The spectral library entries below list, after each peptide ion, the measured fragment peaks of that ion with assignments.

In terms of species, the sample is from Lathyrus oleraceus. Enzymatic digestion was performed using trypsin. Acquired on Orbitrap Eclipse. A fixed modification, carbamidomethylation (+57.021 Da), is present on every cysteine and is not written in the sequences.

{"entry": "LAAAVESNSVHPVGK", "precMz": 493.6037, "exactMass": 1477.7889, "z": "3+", "peaks": {"95.709": 10,"103.054": 15,"110.071": [32, "imm(H)"],"115.086": 54,"120.080": 715,"121.076": 14,"125.107": 62,"128.108": 17,"129.102": [47, "y1-H2O"],"130.086": [15, "y1-NH3"],"136.075": 23,"143.081": 42,"143.118": 59,"147.113": [23, "y1"],"155.118": 37,"157.133": [194, "a2"],"158.091": 24,"169.097": 20,"171.113": 30,"173.128": 327,"175.119": 80,"177.102": 42,"183.112": 17,"185.128": [157, "b2"],"197.128": 51,"201.123": 238,"204.134": [84, "y2"],"205.096": 73,"207.112": 152,"214.119": 35,"229.119": 37,"235.107": 24,"245.125": 37,"256.166": [71, "b3"],"262.149": 27,"282.412": 22,"303.202": [25, "y3"],"327.204": [27, "b4"],"330.183": 27,"331.184": 30,"334.142": 23,"363.201": 43,"384.183": 26,"392.685": 40,"393.188": 122,"400.256": [235, "y4"],"450.231": 198,"451.234": 205,"462.748": [65, "y9++"],"518.264": [59, "y10-H2O++"],"519.304": 40,"525.241": 46,"527.269": [32, "y10++"],"537.315": [75, "y5"],"557.797": 23,"558.795": 24,"576.802": [49, "y11++"],"579.274": 81,"580.276": 134,"581.279": 140,"619.291": 39,"620.287": 48,"622.333": 29,"636.293": 321,"637.298": 667,"638.300": 803,"647.846": [51, "y13++"],"654.284": 55,"665.850": 25,"683.366": [24, "y14++"],"723.416": [52, "y7"],"753.349": 27,"767.357": 34,"768.349": 24,"783.363": 84,"784.366": 467,"785.369": 999,"837.453": [61, "y8"],"853.391": 42,"854.388": 114,"870.383": 24,"871.398": 222,"872.400": 899,"882.382": 65,"907.449": 26,"924.487": [205, "y9"],"1035.517": [45, "y10-H2O"],"1053.529": [151, "y10"],"1152.604": [31, "y11"]}}
How sure: almost certain, 99%